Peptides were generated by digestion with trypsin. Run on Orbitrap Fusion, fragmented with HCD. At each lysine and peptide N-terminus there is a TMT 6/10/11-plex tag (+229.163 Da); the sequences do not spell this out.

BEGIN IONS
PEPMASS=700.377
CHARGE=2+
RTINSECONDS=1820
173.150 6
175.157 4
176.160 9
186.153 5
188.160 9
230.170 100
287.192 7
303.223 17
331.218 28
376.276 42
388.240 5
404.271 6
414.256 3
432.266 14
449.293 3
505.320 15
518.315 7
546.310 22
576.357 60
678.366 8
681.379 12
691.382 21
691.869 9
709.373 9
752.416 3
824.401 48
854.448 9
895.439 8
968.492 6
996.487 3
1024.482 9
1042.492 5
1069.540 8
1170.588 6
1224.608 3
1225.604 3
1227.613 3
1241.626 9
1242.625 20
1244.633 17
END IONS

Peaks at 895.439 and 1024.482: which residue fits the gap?
A gap of 129.043 fits glutamate (E), residue mass 129.043.

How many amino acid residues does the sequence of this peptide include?
It contains 8 residues.

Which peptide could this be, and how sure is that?
* TTNYDAEK - confident

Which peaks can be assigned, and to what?
tag ion = 230.17, y3 = 576.36, b5 = 824.40, y1 = 376.28, b1 = 331.22, b3 = 546.31, y4 = 691.38, a1 = 303.22, y2 = 505.32, b2 = 432.27, a4 = 681.38, y5 = 854.45, b4 = 709.37, precursor-NH3++ = 691.87, b7 = 1024.48, y7 = 1069.54, b6 = 895.44, a3 = 518.32, y6 = 968.49, a2 = 404.27, a7 = 996.49, b2-H2O = 414.26

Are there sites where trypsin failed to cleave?
None were missed.

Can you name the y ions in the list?
y1, y2, y3, y4, y5, y6 and y7.

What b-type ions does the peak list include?
b1, b2, b3, b4, b5, b6 and b7.